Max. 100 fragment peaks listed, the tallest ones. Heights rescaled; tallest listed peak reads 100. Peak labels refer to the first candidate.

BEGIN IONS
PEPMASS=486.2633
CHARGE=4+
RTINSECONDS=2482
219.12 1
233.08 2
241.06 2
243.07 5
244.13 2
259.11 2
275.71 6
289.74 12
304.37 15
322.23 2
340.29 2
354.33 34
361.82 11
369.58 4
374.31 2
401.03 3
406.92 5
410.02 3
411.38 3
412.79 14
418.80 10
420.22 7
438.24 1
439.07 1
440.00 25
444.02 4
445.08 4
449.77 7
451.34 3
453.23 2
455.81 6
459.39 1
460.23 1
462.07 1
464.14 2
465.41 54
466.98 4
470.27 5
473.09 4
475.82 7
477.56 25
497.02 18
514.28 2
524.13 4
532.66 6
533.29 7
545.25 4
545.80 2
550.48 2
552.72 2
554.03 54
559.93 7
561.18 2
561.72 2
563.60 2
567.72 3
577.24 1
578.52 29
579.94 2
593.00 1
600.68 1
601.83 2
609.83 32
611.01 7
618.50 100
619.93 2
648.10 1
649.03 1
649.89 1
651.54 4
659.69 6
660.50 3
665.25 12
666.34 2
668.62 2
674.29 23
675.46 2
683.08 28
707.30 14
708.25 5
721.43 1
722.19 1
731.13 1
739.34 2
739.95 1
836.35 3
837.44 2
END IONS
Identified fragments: 304.37 y2^2+, 361.82 y3^2+, 440.00 y5^2+, 497.02 y6^2+, 554.03 y7^2+, 618.50 y8^2+, 412.79 y8^3+, 683.08 y9^2+, 465.41 b1, 578.52 b2, 707.30 b3, 354.33 b3^2+, 418.80 b4^2+, 550.48 a2, 708.25 b3 isotope
Peptide call: [TMTpro]-C[Carbamidomethyl]LEENNGVDK[TMTpro]R (likely) / [TMTpro]-C[Carbamidomethyl]IEENNGVDK[TMTpro]R (unlikely)
Leucine and isoleucine cannot be told apart here.

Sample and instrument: Sample source (organism): Mus musculus. The peptides come from proteins digested with trypsin. Instrument = Orbitrap Eclipse; fragmentation = CID. Low-resolution MS/MS; allow 0.5 m/z on fragment masses.